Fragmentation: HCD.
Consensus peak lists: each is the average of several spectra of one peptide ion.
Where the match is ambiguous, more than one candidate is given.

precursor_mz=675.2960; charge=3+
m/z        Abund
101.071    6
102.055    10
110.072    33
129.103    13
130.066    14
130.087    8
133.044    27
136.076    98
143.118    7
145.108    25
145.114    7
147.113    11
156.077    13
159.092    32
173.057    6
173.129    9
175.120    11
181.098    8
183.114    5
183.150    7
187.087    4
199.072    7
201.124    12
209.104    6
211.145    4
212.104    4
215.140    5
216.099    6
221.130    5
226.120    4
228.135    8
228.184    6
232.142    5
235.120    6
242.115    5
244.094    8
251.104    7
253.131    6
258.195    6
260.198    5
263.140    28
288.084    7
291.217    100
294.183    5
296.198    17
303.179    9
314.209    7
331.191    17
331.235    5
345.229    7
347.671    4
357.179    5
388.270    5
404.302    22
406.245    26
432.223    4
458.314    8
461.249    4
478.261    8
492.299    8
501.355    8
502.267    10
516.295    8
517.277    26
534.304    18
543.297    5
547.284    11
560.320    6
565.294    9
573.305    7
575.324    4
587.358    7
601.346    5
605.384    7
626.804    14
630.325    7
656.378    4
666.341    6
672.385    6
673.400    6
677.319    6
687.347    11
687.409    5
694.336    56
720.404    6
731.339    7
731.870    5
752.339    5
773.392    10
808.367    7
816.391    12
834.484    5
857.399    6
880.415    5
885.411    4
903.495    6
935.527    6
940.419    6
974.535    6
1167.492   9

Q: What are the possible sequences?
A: [iTRAQ4plex]-WFSEWGDDYC[Carbamidomethyl]QDK[iTRAQ4plex]
Est. probability: 99%

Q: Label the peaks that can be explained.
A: Imm-Q (101.071), Imm-E (102.055), Imm-C(cam) (133.044), Imm-Y (136.076), cleaved tag (145.108), Imm-W (159.092), int(GDD) (288.084), y1 (291.217), b1 (331.191), y4(2+) (347.671), y2 (406.245), b2 (478.261), y3-H2O (516.295), y3-NH3 (517.277), y3 (534.304), b3-H2O (547.284), b3 (565.294), a4 (666.341), b4 (694.336), y5 (857.399), b5 (880.415), b8 (1167.492)

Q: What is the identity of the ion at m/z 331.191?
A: m/z 331.191 is b1: the first residue (W), charge 1+.